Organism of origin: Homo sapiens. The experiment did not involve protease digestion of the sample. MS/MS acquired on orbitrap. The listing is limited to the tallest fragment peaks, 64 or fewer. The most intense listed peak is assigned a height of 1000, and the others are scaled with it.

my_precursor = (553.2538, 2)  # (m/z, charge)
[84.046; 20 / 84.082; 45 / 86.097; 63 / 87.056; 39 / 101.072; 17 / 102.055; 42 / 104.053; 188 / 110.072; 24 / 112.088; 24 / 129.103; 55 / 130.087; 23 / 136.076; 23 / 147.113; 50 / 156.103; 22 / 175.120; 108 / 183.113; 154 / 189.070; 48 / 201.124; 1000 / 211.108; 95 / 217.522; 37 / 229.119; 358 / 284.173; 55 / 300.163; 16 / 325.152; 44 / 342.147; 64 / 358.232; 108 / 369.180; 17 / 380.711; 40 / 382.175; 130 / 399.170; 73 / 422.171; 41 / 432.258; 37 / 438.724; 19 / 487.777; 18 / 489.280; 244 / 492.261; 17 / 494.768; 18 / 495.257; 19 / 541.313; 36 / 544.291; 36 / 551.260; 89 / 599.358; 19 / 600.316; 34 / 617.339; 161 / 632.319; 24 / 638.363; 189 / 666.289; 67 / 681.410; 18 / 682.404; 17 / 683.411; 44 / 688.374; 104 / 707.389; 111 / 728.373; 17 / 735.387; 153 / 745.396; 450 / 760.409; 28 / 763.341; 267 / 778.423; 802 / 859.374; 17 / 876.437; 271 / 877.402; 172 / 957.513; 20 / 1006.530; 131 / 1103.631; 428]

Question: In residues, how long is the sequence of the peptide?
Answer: Residues: 10.

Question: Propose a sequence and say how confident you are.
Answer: EVNPDCSVSR, probability 95%

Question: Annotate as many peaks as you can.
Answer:
201.124  a2
229.119  b2
763.341  y7
382.175  y7++
175.120  y1
211.108  b2-H2O
551.260  y5
666.289  y6
325.152  b3-H2O
102.055  a1
87.056  immonium N
112.088  immonium R-NH3
84.046  immonium E-H2O
859.374  y8-H2O

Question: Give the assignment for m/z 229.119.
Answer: The ion b2 gives the peak at m/z 229.119; it corresponds to the first 2 residues (EV), charge 1+.